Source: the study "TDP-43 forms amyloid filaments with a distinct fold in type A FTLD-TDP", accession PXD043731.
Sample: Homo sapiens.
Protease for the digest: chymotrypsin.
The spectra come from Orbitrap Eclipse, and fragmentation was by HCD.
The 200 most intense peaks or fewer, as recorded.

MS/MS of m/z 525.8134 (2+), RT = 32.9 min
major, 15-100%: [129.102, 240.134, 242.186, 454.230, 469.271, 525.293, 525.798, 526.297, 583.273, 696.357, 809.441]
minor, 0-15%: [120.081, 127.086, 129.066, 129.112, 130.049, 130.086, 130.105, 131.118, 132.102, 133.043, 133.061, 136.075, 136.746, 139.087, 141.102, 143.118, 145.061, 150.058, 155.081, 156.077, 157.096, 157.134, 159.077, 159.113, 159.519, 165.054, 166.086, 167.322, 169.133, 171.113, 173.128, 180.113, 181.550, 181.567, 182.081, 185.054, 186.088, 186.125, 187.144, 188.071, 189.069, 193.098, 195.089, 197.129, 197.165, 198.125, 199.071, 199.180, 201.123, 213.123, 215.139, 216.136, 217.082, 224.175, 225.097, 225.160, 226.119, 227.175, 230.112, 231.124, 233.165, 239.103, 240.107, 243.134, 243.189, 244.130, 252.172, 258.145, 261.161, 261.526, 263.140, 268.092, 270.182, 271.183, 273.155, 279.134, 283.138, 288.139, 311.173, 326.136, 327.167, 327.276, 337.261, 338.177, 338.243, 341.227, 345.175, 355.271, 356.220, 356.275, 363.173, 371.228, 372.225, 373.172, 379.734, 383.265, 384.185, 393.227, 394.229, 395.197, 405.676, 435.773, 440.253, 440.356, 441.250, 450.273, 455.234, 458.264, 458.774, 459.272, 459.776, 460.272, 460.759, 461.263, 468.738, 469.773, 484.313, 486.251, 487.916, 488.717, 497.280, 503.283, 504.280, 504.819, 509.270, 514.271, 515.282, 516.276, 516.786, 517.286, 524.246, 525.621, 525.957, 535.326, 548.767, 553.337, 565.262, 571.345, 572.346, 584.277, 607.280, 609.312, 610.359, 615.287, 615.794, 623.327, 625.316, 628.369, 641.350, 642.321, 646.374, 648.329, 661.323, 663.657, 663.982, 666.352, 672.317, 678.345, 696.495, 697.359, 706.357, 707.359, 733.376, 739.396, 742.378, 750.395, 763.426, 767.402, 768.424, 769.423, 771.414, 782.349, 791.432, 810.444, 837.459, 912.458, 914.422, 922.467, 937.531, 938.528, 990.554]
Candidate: LKIIEKSGY
Match confidence: 0.99
PTMs: none | Molecular formula: C49H83N11O14 | Precursor error: +0.1 ppm | Explained intensity: 44% | Backbone bonds with an ion: 8 of 8 | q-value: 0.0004 | Observed mass: 1049.612 Da | Order not fixed by the main ion series: none
Identified fragments: 136.075 imm(Y); 145.061 int. SG; 182.081 y1; 198.125 int. KS-H2O; 199.180 int. II-CO; 215.139 int. IE-CO; 216.136 int. KS; 224.175 b2-H2O; 225.160 b2-NH3; 227.175 int. II; 239.103 y2; 240.134 int. EK-H2O; 242.186 b2; 243.134 int. IE; 243.189 b2+i; 258.145 int. EK; 273.155 int. KSG; 283.138 y5-H2O²⁺; 326.136 y3; 327.167 int. EKS-H2O; 327.276 a3; 337.261 b3-H2O; 338.243 b3-NH3; 345.175 int. EKS; 355.271 b3; 356.220 int. IIE; 356.275 b3+i; 371.228 int. IEK; 454.230 y4; 455.234 y4+i; 458.264 int. IEKS; 460.759 y8-NH3²⁺; 461.263 y8-NH3²⁺+i; 469.271 y8²⁺; 469.773 y8²⁺+i; 484.313 int. KIIE; 565.262 y5-H2O; 583.273 y5; 584.277 y5+i; 678.345 y6-H2O; 696.357 y6; 697.359 y6+i; 791.432 y7-H2O; 809.441 y7; 810.444 y7+i; 937.531 y8; 938.528 y8+i